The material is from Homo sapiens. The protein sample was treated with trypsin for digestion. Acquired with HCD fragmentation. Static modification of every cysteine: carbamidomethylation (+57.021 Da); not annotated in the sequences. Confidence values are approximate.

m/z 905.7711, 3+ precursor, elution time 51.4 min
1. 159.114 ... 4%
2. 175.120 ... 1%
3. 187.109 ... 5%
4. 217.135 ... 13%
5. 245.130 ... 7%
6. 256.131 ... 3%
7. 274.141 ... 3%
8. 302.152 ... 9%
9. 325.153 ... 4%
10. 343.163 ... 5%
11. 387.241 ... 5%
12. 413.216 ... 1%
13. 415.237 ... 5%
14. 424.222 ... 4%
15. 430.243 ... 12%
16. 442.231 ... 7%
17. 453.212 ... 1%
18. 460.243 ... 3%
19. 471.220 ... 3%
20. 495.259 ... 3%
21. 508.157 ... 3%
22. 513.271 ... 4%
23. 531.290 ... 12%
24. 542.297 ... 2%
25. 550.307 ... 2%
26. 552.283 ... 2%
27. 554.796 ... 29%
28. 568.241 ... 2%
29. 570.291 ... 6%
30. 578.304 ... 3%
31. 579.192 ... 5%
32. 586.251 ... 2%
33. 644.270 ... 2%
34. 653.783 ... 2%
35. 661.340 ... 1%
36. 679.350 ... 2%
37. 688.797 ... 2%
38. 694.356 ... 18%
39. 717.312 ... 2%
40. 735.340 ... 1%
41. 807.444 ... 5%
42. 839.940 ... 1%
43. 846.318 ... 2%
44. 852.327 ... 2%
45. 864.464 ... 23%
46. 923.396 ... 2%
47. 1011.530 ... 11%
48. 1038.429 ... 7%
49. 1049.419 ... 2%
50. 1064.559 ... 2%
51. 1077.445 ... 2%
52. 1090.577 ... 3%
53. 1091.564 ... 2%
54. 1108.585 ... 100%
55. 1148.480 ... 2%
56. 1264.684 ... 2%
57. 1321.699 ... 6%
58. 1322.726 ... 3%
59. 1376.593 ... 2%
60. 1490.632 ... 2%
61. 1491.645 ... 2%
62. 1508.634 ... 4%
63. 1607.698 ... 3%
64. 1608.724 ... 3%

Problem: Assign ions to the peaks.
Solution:
ion	m/z
a2	159.114
y1	175.120
b2	187.109
internal PF-CO	217.135
internal PF	245.130
b3-H2O	256.131
b3	274.141
internal PFG	302.152
b4-H2O	343.163
y4-NH3	413.216
internal PFGL	415.237
y8-NH3++	424.222
y4	430.243
b5-H2O	442.231
b5	460.243
internal PSTAGG	471.220
b6-H2O	513.271
y5	531.290
y10++	554.796
b7-H2O	570.291
internal PFGLY	578.304
internal PFGLYT	679.350
y6	694.356
b8	735.340
y7	807.444
y8	864.464
b10	923.396
y9	1011.530
b11	1038.429
y10-H2O	1090.577
y10-NH3	1091.564
y10	1108.585
y12	1264.684
y13	1321.699
b15-H2O	1376.593
b17-H2O	1490.632
b17-H2O isotope	1491.645
b17	1508.634

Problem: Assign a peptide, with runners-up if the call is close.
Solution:
1) SVSSVAGM[Oxidation]GMDPSTAGGVPFGLYTPASR | fairly confident, 85%
2) SVSSVAGMGM[Oxidation]DPSTAGGVPFGLYTPASR | doubtful, 10%

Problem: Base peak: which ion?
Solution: The peak at m/z 1108.585 is y10: the last 10 residues (PFGLYTPASR), charge 1+.